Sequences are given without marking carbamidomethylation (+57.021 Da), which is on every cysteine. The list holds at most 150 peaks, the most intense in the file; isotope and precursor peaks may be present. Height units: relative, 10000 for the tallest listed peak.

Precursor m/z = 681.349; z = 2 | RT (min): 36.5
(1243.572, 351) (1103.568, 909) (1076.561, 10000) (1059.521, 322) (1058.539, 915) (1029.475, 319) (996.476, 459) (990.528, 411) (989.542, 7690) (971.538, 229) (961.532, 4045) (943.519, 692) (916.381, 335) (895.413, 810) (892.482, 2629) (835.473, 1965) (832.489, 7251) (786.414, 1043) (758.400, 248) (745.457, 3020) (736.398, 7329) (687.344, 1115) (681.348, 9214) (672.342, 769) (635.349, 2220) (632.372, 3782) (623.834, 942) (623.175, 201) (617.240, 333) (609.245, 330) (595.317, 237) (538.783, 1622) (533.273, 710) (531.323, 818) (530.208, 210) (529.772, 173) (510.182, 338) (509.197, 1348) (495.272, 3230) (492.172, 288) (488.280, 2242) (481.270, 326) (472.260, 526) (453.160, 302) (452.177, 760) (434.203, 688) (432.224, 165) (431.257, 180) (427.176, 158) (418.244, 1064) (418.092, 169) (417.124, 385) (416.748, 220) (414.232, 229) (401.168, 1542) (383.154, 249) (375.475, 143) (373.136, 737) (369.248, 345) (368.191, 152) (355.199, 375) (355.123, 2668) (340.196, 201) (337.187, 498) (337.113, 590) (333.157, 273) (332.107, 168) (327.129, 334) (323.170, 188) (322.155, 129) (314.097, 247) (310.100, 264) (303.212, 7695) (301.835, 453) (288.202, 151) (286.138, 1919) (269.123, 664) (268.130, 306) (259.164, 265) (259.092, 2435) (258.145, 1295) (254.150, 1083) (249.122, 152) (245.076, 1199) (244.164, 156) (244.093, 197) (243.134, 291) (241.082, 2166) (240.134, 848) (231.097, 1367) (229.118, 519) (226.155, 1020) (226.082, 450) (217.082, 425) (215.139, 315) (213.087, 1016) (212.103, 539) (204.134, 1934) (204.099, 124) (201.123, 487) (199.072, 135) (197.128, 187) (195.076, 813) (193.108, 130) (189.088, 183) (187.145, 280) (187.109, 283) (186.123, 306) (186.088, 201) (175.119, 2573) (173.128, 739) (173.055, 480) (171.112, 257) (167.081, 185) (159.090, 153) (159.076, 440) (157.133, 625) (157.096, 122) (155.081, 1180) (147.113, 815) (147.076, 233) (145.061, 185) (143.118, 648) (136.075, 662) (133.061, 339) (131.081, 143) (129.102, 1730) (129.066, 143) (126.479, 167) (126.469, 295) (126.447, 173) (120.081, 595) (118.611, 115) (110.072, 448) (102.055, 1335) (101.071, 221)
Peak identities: 102.055 E immonium, 143.118 internal GI-CO, 145.061 a2, 171.112 internal GI, 173.055 b2, 173.128 internal SL-CO, 175.119 y1, 187.145 internal LT-CO, 189.088 internal ES-CO, 197.128 internal LT-H2O, 199.072 internal ES-H2O, 201.123 internal SL, 215.139 internal LT, 217.082 internal ES, 229.118 internal ID, 245.076 internal DE, 258.145 a3, 268.130 b3-H2O, 286.138 b3, 303.212 y2, 314.097 internal DES-H2O, 332.107 internal DES, 383.154 b4-H2O, 401.168 b4, 416.748 y7++, 418.244 y3, 472.260 y8-H2O++, 481.270 y8++, 529.772 y9-H2O++, 530.208 b5, 531.323 y4, 538.783 y9++, 595.317 y10++, 617.240 b6, 623.834 y11++, 632.372 y5, 672.342 parent-H2O++, 681.348 parent++, 745.457 y6, 832.489 y7, 943.519 y8-H2O, 961.532 y8, 1058.539 y9-H2O, 1059.521 y9-NH3, 1076.561 y9
Best candidate: DGIDESLTLDKR (almost certain, 99%)
Modified residues: none; Formula: C56H96N16O23; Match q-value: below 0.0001; Organism: Sordaria macrospora; Order not shown by the fragments: none

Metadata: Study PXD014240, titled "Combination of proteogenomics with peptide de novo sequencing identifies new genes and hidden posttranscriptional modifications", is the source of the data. Sampled organism(s): Sordaria macrospora. Sample details: strain: R19027 (wild type); genotype: wild type; genome: PRJNA391581; material: mycelium; time: 7 days; medium: BMM liquid medium; method: trypsin digestion, pH 8. Cleavage enzyme: trypsin.